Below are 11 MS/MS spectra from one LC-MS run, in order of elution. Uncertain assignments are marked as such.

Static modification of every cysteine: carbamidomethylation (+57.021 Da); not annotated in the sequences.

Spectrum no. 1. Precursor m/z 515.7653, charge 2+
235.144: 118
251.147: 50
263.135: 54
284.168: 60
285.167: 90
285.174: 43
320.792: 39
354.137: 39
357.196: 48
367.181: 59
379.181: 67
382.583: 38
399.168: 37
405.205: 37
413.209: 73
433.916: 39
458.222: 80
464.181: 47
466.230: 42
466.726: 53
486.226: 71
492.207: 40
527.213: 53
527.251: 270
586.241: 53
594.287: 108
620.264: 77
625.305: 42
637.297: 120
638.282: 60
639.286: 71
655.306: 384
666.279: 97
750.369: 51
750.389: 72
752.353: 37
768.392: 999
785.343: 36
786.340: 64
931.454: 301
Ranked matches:
* VYLQNEHK, 99%
Molecular formula: C46H71N13O14
Organism: Bos taurus
Neutral mass: 1029.516 Da
Stretches of unproven order: H7-K8
Peak assignments: 768.392 -> y6, 655.306 -> y5, 931.454 -> y7, 527.251 -> y4, 637.297 -> y5-18, 235.144 -> a2, 413.209 -> y3, 750.389 -> y6-18, 284.168 -> y2, 638.282 -> y5-17, 263.135 -> b2, 466.230 -> y7^2+, 405.205 -> internal-YLQ

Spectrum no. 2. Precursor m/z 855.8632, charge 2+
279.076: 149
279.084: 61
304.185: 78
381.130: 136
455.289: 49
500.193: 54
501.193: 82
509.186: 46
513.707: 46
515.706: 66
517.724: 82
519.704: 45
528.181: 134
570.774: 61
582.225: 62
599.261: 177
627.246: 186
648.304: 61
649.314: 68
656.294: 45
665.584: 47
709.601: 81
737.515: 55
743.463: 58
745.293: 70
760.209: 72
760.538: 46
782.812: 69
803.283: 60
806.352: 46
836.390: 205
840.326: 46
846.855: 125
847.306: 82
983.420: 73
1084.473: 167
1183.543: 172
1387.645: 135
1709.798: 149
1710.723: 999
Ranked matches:
* CYGFVTM[Oxidation]STAEEATK, 90%
Molecular formula: C72H111N17O27S2
Organism: Bos taurus
Neutral mass: 1709.712 Da
Stretches of unproven order: C1-Y2, G3-F4, S8-T9, A10-K15
Peak assignments: 1710.723 -> parent, 836.390 -> y8, 627.246 -> b5, 599.261 -> a5, 1183.543 -> y11, 1084.473 -> y10, 1387.645 -> y13, 528.181 -> b4, 846.855 -> parent-18^2+, 983.420 -> y9, 648.304 -> y6, 500.193 -> a4

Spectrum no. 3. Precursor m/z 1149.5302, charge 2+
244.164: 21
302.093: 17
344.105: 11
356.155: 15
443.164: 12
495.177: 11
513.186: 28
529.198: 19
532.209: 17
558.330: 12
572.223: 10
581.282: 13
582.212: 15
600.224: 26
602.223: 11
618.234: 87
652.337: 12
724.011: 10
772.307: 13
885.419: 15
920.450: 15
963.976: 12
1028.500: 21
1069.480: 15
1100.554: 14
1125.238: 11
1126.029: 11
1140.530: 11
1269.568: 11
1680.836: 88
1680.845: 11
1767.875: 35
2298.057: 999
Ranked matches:
* DEGASASPGPSLEASQQELAEPK, 90%
Molecular formula: C95H152N26O40
Organism: Bos taurus
Neutral mass: 2297.046 Da
Stretches of unproven order: D1-G3, A4-A6, P8-G9, P10-L12, S15-E21, P22-K23
Peak assignments: 2298.057 -> parent, 618.234 -> b7, 1767.875 -> y17, 513.186 -> b6-18, 600.224 -> b7-18, 244.164 -> y2, 302.093 -> b3, 1069.480 -> b12, 1100.554 -> y10, 772.307 -> b9, 1140.530 -> parent-18^2+, 1269.568 -> b14, 1680.845 -> y16

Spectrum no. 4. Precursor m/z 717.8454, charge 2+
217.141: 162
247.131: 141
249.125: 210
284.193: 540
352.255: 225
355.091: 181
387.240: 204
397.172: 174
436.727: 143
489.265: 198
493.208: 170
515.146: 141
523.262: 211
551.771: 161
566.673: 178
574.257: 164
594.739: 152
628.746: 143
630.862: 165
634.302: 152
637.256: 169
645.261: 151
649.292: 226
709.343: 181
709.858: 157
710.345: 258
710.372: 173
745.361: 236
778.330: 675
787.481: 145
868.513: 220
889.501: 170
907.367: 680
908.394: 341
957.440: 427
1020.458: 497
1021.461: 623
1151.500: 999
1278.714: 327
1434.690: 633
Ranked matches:
* LGIMIEECGGLDK, 99%
Molecular formula: C60H103N15O21S2
Organism: Bos taurus
Neutral mass: 1433.676 Da
Stretches of unproven order: L1-I3, G9-K13
Peak assignments: 1151.500 -> y10, 907.367 -> y8, 778.330 -> y7, 1434.690 -> parent, 1021.461 -> y9 isotope, 284.193 -> b3, 1020.458 -> y9, 649.292 -> y6, 489.265 -> y5, 709.343 -> parent-17^2+

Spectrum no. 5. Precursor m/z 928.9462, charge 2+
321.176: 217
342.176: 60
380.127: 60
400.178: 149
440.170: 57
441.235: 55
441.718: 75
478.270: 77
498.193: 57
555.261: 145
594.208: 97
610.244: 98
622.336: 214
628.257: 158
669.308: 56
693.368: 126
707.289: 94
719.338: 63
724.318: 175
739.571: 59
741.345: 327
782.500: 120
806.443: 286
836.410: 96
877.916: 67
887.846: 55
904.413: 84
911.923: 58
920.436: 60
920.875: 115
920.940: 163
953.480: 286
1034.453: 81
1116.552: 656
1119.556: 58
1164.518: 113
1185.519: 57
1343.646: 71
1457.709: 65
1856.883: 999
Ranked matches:
* NADVNNIYM[Oxidation]LATTVSSK, 99%
Molecular formula: C78H129N21O29S
Organism: Bos taurus
Neutral mass: 1855.878 Da
Stretches of unproven order: N1-A2, D3-V4, T12-V14, S15-K17
Peak assignments: 1856.883 -> parent, 1116.552 -> y10, 741.345 -> b7, 806.443 -> y8, 953.480 -> y9, 321.176 -> y3, 622.336 -> y6, 724.318 -> b7-17, 628.257 -> b6, 400.178 -> b4, 693.368 -> y7, 1164.518 -> b10, 610.244 -> b6-18, 836.410 -> y15^2+, 904.413 -> b8, 1457.709 -> y13, 342.176 -> internal-NNI, 920.436 -> parent-17^2+

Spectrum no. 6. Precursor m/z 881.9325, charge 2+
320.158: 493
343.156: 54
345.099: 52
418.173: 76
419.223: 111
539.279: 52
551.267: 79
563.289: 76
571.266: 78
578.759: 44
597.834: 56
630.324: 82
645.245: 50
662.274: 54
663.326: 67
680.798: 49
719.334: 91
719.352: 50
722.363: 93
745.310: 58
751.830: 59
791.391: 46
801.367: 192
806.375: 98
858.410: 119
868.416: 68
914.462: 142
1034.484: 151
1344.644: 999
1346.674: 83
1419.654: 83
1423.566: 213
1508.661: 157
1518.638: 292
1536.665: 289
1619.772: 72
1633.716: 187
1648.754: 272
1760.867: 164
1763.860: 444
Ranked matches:
* GYVVPNVDLSPLCSSR, 90%
Molecular formula: C76H123N21O25S
Organism: Bos taurus
Neutral mass: 1761.850 Da
Stretches of unproven order: G1-V3, P5-N6, D8-L9, P11-R16
Peak assignments: 1344.644 -> y12, 320.158 -> b3, 1034.484 -> y9, 419.223 -> b4, 806.375 -> y7, 722.363 -> y13^2+, 630.324 -> b6, 539.279 -> internal-PNVDL, 719.352 -> y6

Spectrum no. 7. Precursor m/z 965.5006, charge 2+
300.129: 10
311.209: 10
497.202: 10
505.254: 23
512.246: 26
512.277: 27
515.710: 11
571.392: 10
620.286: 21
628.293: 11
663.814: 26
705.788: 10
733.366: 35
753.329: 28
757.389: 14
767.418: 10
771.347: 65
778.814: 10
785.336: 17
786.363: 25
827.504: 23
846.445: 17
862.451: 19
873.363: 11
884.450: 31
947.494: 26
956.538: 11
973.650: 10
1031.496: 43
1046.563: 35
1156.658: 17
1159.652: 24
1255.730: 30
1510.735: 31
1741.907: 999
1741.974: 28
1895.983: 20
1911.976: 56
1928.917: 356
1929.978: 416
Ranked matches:
* TSPPDSSVIVTLLDQETK, 90%
Molecular formula: C83H140N20O32
Organism: Bos taurus
Neutral mass: 1928.987 Da
Stretches of unproven order: T1-S2, P3-V8, Q15-K18
Peak assignments: 1741.907 -> y16, 1929.978 -> parent, 771.347 -> b8, 733.366 -> y6, 1046.563 -> y9, 753.329 -> b8-18, 947.494 -> y8, 1159.652 -> y10, 505.254 -> y4, 620.286 -> y5, 862.451 -> y16-18^2+, 846.445 -> y7

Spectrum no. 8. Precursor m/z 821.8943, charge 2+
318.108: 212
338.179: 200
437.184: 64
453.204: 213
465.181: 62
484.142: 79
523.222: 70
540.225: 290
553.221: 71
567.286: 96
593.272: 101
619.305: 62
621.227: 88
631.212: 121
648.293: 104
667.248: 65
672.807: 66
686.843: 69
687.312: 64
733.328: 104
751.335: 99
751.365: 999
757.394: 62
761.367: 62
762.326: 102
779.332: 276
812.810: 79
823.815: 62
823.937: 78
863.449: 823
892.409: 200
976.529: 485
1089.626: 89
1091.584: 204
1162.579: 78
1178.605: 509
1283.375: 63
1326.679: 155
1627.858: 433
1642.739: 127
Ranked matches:
* DAMFSNLIGQLDYR, 99%
Molecular formula: C72H111N19O23S
Neutral mass: 1641.774 Da
Stretches of unproven order: D1-M3, S5-L7, G9-L11, Y13-R14
Peak assignments: 751.365 -> y6, 1178.605 -> y10, 779.332 -> b7, 453.204 -> y3, 318.108 -> b3, 338.179 -> y2, 892.409 -> b8, 751.335 -> a7, 437.184 -> internal-AMFS

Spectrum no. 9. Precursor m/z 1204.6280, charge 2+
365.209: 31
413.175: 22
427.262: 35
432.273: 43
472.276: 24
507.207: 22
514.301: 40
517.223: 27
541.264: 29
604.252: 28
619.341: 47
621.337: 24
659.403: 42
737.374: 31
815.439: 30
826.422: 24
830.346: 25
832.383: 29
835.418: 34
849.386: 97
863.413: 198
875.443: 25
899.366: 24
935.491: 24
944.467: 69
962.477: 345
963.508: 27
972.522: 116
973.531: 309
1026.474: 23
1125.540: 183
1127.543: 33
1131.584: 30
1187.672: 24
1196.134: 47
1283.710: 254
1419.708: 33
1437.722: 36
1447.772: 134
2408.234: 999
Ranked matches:
* LLSSAFDEVYPTLPTDVQTAIK, 90%
Molecular formula: C110H174N24O36
Organism: Bos taurus
Neutral mass: 2407.241 Da
Stretches of unproven order: L1-A5, D7-E8, P11-L13, P14-D16, V17-Q18, T19-K22
Peak assignments: 2408.234 -> parent, 962.477 -> b9, 1283.710 -> y12, 863.413 -> b8, 1125.540 -> b10, 972.522 -> y9, 944.467 -> b9-18, 619.341 -> b6, 432.273 -> y4, 659.403 -> y6, 835.418 -> a8, 472.276 -> b5, 507.207 -> internal-DEVY

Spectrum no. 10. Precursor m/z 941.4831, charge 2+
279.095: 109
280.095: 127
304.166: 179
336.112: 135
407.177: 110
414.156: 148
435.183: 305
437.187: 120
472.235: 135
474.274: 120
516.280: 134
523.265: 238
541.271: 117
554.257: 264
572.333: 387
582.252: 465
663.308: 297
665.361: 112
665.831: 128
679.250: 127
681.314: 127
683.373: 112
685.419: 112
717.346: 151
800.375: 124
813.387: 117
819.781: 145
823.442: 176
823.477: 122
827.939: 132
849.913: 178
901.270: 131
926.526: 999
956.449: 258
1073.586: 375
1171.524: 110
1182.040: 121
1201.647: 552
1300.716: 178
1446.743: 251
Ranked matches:
* DYGVFVQFPSGLSGLAPK, 90%
Molecular formula: C89H132N20O25
Organism: Bos taurus
Neutral mass: 1880.952 Da
Stretches of unproven order: D1-Y2, P9-G11, S13-K18
Peak assignments: 926.526 -> y10, 1201.647 -> y12, 582.252 -> b5, 572.333 -> y6, 1073.586 -> y11, 435.183 -> b4, 663.308 -> b6-18, 554.257 -> a5, 956.449 -> b8, 1300.716 -> y13, 336.112 -> b3, 681.314 -> b6, 685.419 -> y7, 279.095 -> b2

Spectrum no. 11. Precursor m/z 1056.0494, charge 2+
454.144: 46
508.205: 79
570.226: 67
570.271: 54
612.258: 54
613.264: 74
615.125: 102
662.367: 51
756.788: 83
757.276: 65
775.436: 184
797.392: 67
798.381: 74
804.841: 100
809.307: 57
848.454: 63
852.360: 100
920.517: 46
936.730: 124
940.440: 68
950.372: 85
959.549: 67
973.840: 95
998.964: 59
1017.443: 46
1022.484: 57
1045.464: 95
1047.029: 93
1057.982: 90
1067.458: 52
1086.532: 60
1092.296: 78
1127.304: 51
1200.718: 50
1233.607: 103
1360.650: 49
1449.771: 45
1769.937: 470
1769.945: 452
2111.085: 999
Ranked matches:
* NLNPEDIDQLIAISGMVIR, 60%
* none of these, 40%
Neutral mass: 2110.084 Da
Peak assignments: 1769.945 -> y16, 662.367 -> y6, 1200.718 -> y11, 1449.771 -> b13

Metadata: The sample was taken from Bos taurus. Embryo pools lysed, reduced, alkylated and Trypsin/LysC digested with PreOmics iST kit; one embryo-equivalent (~300 ng) on Aurora C18 nanoLC column, 120 min gradient, timsTOF Pro DDA-PASEF; spectral counting quantification. Recorded for this sample: strain: Holstein (donor dams); material: pooled embryos; setting: developed in vivo; time: blastocyst. The digestion used trypsin. The measurements were made on timsTOF Pro.